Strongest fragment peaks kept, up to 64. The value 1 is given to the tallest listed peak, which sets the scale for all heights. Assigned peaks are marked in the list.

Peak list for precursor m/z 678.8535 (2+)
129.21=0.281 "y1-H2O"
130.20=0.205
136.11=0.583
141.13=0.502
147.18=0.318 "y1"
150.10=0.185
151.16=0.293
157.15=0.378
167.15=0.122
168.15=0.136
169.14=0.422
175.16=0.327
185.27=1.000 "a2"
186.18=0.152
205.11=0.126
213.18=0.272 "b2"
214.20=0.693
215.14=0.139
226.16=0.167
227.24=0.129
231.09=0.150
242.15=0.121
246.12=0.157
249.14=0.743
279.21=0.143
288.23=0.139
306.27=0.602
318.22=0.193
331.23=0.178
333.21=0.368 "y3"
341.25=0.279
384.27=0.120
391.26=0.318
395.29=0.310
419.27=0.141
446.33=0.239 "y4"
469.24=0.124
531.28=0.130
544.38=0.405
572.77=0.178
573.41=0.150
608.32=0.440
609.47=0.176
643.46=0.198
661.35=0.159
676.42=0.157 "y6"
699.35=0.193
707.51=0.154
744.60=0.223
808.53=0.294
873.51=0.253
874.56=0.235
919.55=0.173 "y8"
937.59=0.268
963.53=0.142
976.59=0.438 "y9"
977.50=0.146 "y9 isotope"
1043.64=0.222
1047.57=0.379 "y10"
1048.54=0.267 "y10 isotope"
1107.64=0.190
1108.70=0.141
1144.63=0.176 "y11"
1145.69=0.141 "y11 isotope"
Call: VLPAGDQTEIGEK
Estimated confidence: firm, 99%
Calculated mass: 1355.6933 Da
Precursor mass error: -0.6 ppm
Matched intensity: 26%
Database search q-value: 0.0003
Protein match: ABC-type glutathione-S-conjugate transporter (LOC412217, A0A7M7GLJ8)
Taxon: Apis mellifera

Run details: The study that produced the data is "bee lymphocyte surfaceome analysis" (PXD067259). Organism of origin: Apis mellifera. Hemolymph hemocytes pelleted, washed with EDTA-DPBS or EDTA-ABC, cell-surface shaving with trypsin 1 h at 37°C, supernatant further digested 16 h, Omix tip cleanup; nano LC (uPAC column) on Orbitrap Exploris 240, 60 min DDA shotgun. Experimental condition: material: hemocytes; extract: cell-surface tryptic shaving peptides. The protease here was trypsin. Which instrument and fragmentation? Orbitrap Exploris 240 and HCD. MS2 resolution: low (0.5 m/z tolerance).